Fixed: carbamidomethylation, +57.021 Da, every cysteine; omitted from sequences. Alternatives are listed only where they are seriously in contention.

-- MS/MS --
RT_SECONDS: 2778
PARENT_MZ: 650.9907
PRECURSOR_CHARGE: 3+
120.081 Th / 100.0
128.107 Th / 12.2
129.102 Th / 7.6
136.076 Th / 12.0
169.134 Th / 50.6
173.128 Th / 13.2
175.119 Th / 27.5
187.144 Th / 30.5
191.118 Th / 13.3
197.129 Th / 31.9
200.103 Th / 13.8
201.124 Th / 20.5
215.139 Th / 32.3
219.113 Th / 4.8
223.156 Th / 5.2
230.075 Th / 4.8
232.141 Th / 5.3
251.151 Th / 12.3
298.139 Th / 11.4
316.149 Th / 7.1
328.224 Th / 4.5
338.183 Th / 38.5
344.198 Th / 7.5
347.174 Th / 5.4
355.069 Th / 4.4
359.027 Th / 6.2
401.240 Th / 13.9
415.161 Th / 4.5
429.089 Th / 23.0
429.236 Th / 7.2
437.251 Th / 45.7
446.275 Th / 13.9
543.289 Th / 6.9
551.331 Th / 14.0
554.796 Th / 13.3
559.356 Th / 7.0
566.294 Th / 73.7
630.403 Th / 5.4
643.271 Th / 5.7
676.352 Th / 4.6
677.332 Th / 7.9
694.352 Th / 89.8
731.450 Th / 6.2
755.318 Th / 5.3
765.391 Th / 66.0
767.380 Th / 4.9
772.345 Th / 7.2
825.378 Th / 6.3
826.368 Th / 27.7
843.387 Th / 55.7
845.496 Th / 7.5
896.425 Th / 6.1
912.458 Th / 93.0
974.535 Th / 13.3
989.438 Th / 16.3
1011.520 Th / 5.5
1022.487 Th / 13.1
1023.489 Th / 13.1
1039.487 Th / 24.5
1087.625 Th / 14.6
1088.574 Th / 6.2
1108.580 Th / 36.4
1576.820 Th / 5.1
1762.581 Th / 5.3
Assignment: VTDINDNAPVFAQEVYR (99%)
Mods: none; Calculated mass: 1949.9483 Da; Explained intensity: 73%; Bonds covered: 13 of 16; From protein: Protocadherin Fat 3 (FAT3, Q8TDW7); Residues: 2914-2930; Taxon: Homo sapiens; Stretches of unproven order: V1-T2, N5-N7
Annotation: y1 at 175.119, y2 at 338.183, y3 at 437.251, y4 at 566.294, y5 at 694.352, y6 at 765.391, y7 at 912.458, y8 at 1011.520, y9 at 1108.580, y9^2 at 554.796, b2 at 201.124, b3 at 316.149, b4 at 429.236, b7 at 772.345, b8 at 843.387, y5-NH3 at 677.332, b3-H2O at 298.139, b7-NH3 at 755.318, b8-H2O at 825.378, b10-NH3 at 1022.487, a2 at 173.128, a4 at 401.240, int PV-CO at 169.134, int FA-CO at 191.118, int PV at 197.129, int AQ at 200.103, int FA at 219.113, int PVF at 344.198, int FAQ at 347.174, int NDNA at 415.161, int PVFAQ at 543.289, imm F at 120.081, imm Y at 136.076, b10-NH3 iso1 at 1023.489

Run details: The biological material was derived from Homo sapiens. Peptides were produced with trypsin as the protease. The fragments were produced by HCD.